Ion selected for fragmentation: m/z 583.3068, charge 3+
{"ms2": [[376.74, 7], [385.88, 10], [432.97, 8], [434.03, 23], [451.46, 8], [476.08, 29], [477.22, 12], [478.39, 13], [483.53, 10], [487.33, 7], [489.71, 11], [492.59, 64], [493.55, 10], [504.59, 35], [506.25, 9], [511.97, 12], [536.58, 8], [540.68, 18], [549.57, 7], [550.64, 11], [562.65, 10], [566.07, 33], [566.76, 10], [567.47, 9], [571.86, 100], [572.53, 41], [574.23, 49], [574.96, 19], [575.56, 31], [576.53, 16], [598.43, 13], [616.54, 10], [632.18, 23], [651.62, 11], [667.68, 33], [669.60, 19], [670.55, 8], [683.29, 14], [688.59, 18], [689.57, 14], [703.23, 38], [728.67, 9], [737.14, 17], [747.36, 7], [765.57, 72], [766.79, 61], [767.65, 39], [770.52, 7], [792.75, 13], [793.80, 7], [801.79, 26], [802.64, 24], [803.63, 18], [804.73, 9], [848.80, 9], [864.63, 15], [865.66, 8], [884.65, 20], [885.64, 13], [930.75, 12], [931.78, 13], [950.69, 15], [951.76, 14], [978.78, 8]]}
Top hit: HSLIFATNVNDFLEK - 99%
Monoisotopic mass: 1746.8941 Da
Error: +2.6 ppm
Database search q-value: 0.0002
Interpreted peaks: 385.88: b7^2; 432.97: y7^2; 451.46: b4; 492.59: b9^2; 536.58: y4; 540.68: y9^2 or b10-H2O^2; 549.57: b10^2; 598.43: b5; 651.62: y5; 669.60: b6; 670.55: b6 iso1; 737.14: b13^2; 765.57: y6; 770.52: b7; 801.79: b14^2; 864.63: y7; 865.66: y7 iso1; 884.65: b8; 885.64: b8 iso1; 978.78: y8

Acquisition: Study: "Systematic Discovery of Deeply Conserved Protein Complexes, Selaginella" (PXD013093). The sample is from Selaginella moellendorffii. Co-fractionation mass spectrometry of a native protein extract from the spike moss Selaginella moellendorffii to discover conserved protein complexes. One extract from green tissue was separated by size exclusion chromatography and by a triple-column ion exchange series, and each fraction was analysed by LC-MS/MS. Conditions of this sample: run type: fraction series; material: green tissue; extract: native protein extract, size exclusion chromatography; fraction: SEC fraction 04. Protein cleavage by trypsin. The mass spectrometer used for acquisition was Orbitrap Fusion Lumos. The fragment scans are low resolution (about ±0.5 m/z).